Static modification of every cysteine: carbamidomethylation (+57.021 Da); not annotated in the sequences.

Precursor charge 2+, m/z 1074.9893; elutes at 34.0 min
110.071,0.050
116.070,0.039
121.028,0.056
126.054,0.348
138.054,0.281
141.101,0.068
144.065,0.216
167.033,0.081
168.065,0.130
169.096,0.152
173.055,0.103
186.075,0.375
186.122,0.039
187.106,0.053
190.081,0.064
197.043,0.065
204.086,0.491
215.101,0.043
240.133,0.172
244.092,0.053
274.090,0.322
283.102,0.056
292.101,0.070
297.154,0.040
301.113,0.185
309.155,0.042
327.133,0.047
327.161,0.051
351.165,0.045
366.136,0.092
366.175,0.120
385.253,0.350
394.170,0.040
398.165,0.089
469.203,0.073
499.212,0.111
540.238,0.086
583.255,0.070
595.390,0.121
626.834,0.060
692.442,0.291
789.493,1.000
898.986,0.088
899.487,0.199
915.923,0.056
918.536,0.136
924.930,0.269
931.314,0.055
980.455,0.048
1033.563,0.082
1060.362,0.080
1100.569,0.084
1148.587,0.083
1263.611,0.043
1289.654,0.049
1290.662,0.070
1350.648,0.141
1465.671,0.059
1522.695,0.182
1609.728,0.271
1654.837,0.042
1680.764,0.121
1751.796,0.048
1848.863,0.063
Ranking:
- GDQPAASGDSDDDEPPPLPRL: 0.99
Formula: C89H137N25O37
Calculated mass: 2147.9607 Da
Bond coverage: 16 of 20
Observed mass: 2147.964 Da
Interpreted peaks:
141.101: int. PA-CO
169.096: int. PA
173.055: b2
240.133: int. PAA
244.092: int. DQ
283.102: b3-H2O
297.154: int. QPA
301.113: b3
385.253: y3
398.165: b4
469.203: b5
499.212: int. PAASGD
540.238: b6
595.390: y5
692.442: y6
789.493: y7
915.923: y18-H2O^2
918.536: y8
924.930: y18^2
1033.563: y9
1148.587: y10
1263.611: y11
1350.648: y12
1465.671: y13
1522.695: y14
1609.728: y15
1680.764: y16
1751.796: y17
1848.863: y18

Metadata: The origin of the sample is Homo sapiens. Sample conditions: material: urine; clinical group: healthy; extract: endogenous peptide fraction (ultrafiltrate); fraction: fraction 6; method: LC-MS/MS, Q Exactive. The spectra were recorded with HCD fragmentation.